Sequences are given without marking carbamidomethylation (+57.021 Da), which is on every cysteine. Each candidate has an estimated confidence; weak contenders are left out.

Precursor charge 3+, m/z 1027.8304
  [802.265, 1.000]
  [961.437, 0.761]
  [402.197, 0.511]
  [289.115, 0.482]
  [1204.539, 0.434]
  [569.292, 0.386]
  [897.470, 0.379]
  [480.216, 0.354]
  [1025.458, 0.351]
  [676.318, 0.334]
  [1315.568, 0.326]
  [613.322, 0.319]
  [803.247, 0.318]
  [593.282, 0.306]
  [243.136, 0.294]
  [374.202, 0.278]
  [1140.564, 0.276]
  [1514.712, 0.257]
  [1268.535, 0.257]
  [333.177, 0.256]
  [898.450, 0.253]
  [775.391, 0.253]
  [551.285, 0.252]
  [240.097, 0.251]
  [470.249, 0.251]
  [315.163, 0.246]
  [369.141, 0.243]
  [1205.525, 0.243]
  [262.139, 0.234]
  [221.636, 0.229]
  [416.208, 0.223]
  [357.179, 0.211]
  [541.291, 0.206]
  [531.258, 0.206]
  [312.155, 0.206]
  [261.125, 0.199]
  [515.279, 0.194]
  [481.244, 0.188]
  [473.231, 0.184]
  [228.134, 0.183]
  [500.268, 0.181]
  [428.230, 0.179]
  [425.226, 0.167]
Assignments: 262.139 is y2 | 333.177 is y3 | 480.216 is y4 | 1025.458 is y9 | 289.115 is b3 | 402.197 is b4 | 515.279 is b5 | 315.163 is y3-H2O | 569.292 is b6-NH3 | 897.470 is b9-H2O | 898.450 is b9-NH3 | 374.202 is a4
Matches:
* SSNLLAVETASLEEQLQGWGEVM(ox)LM(ox)ADK | 90%
Formula: C131H213N33O48S2
Calculated monoisotopic mass: 3080.4682 Da
Error: +0.4 ppm
Bond coverage: 7 of 27
Protein: ADP-ribosylation factor-like protein 6-interacting protein 1 (Arl6ip1, Q9JKW0)
Organism: Mus musculus
Stretches of unproven order: S1-N3, A6-W19, G20-L24, D27-K28

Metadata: This sample is of Mus musculus origin. Hemibrains collagenase-digested, differential centrifugation, sucrose gradient ultracentrifugation (EV fraction 2); 5 µg protein SDS-PAGE, three gel fractions per lane, trypsin digestion; LC-MS/MS on Q Exactive HF-X; spectral counting. Recorded for this sample: strain: C57BL/6J; material: brain extracellular vesicles. The sample was digested using trypsin.